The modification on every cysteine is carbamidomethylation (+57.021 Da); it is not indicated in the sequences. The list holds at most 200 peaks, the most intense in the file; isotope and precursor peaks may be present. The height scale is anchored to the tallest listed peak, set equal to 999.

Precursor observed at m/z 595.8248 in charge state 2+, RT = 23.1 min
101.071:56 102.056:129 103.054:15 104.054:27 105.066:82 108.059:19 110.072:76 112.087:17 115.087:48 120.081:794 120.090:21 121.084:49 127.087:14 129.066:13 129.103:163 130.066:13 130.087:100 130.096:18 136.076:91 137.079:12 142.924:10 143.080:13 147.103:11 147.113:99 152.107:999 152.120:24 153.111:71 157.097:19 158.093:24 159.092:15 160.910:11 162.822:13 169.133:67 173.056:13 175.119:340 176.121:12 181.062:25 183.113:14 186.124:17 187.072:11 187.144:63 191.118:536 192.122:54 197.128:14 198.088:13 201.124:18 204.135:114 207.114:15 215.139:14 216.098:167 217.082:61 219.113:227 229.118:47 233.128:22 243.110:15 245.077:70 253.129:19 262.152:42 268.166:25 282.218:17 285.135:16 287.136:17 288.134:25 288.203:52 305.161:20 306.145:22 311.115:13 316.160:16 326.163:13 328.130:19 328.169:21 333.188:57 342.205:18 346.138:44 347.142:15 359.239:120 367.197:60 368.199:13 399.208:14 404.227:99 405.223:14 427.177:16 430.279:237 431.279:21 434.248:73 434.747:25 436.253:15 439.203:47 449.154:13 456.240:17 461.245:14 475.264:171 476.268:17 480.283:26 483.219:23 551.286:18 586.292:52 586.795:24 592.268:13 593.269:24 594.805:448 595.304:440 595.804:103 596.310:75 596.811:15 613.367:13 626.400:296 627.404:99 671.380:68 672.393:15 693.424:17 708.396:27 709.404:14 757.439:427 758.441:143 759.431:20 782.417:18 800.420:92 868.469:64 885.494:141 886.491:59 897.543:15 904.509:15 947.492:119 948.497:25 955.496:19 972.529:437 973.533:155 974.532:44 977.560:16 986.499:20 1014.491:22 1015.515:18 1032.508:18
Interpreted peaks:
101.071: immonium Q
104.054: immonium M
112.087: immonium R-NH3
115.087: int(AA-CO)
120.081: immonium F
121.084: immonium F isotope
143.080: int(AA)
158.093: y1-NH3
175.119: y1
176.121: y1 isotope
191.118: a2
192.122: a2 isotope
198.088: int(SQ-H2O)
216.098: int(SQ)
219.113: b2
268.166: int(K(cr)A)
288.134: b3-H2O
288.203: y2
306.145: b3
328.169: int(MK(cr))
359.239: y3
399.208: int(MK(cr)A)
430.279: y4
431.279: y4 isotope
626.400: y5
627.404: y5 isotope
757.439: y6
758.441: y6 isotope
868.469: y7-NH3
885.494: y7
886.491: y7 isotope
955.496: y8-NH3
972.529: y8
973.533: y8 isotope
974.532: y8 2nd isotope
Candidates:
#1 AFSQMK(cr)AAIR, probability 0.90
PTMs: crotonylation on K6
Chemical formula: C53H87N15O14S
Backbone bonds with an ion: 8 of 9
Neutral mass: 1189.635 Da
Residues the ladder does not order: A1-F2

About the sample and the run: The sample was taken from Escherichia coli. Sample details: material: whole-cell protein; genotype: wild type; extract: crotonyl-lysine peptide enrichment. Proteins were proteolysed with trypsin. Mass spectrometer: Q Exactive. Fragmentation method: HCD.